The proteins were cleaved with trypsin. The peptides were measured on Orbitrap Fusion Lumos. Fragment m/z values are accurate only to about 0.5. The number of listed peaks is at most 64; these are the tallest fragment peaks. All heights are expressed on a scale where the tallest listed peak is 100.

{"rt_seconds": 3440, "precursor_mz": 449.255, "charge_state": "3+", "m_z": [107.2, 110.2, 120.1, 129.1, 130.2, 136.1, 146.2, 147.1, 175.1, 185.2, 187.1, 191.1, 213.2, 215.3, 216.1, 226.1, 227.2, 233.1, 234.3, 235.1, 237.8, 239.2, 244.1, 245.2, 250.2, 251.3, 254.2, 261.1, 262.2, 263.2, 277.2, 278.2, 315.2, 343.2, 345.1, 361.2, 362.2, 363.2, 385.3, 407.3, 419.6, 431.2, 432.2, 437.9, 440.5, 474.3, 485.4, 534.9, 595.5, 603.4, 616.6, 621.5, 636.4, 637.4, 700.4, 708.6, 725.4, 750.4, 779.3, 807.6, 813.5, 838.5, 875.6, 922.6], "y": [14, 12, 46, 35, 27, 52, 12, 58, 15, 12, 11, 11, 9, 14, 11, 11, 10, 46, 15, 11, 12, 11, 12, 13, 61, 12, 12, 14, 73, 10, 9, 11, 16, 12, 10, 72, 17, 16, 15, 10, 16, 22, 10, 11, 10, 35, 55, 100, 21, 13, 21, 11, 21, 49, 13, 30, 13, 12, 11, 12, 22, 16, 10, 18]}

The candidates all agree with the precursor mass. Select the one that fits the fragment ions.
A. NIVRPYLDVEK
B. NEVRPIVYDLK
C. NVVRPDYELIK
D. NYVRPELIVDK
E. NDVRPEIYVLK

Pick D, NYVRPELIVDK.

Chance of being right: 0.99
Fragment matches: 129.1 y1-H2O, 136.1 Y immonium, 147.1 y1, 237.8 y4^2+, 244.1 y2-H2O, 250.2 a2, 261.1 b2-NH3, 262.2 y2, 278.2 b2, 343.2 y3-H2O, 361.2 y3, 362.2 y3 isotope, 407.3 y7^2+, 474.3 y4, 485.4 y8^2+, 534.9 y9^2+, 616.6 y10^2+, 813.5 y7